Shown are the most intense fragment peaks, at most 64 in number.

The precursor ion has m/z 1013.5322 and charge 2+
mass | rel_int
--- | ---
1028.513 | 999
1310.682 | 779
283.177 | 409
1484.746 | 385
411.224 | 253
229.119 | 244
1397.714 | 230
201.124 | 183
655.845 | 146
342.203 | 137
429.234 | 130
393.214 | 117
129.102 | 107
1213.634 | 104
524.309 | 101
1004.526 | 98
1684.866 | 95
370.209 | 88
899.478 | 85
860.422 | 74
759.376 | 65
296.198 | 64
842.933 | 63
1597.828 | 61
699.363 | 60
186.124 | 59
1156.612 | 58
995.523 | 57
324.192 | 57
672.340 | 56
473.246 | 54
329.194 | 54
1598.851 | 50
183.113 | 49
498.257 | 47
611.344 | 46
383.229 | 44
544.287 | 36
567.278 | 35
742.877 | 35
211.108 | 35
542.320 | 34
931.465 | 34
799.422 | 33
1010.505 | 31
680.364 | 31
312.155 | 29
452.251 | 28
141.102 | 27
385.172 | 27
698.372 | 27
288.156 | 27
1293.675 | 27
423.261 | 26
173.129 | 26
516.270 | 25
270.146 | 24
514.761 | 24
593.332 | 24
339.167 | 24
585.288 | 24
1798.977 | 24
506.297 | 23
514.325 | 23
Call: EVLSLSSPGKPATSGAAGSPGR - very strong
Monoisotopic mass: 2025.0491 Da
Bond coverage: 16 of 21
Taxon: Homo sapiens
Interpreted peaks: y12 1028.513, y15 1310.682, int. PGK 283.177, y17 1484.746, b4-H2O 411.224, b2 229.119, y16 1397.714, a2 201.124, y15(2+) 655.845, b3 342.203, b4 429.234, y14 1213.634, b5-H2O 524.309, prec-H2O(2+) 1004.526, y19 1684.866, int. SPGK 370.209, y20(2+) 899.478, y10 860.422, y9 759.376, y19(2+) 842.933, y18 1597.828, y16(2+) 699.363, int. GK 186.124, y13 1156.612, b3-H2O 324.192, y8 672.340, y5 473.246, y3 329.194, b6-H2O 611.344, y6 544.287, y17(2+) 742.877, b2-H2O 211.108, b5 542.320, y11 931.465, y18(2+) 799.422, y12-H2O 1010.505, b7-H2O 698.372, int. SLS 288.156, int. PAT 270.146, y12(2+) 514.761, a5 514.325

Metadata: Species: Homo sapiens. Recorded for this sample: clinical group: histologically normal; time: adult; material: frontal cortex; extract: basic reversed-phase peptide fractionation; method: basic reversed-phase fractionation, LTQ Orbitrap Elite; fraction: 06. Enzyme used for proteolysis: trypsin. The data were collected using HCD fragmentation.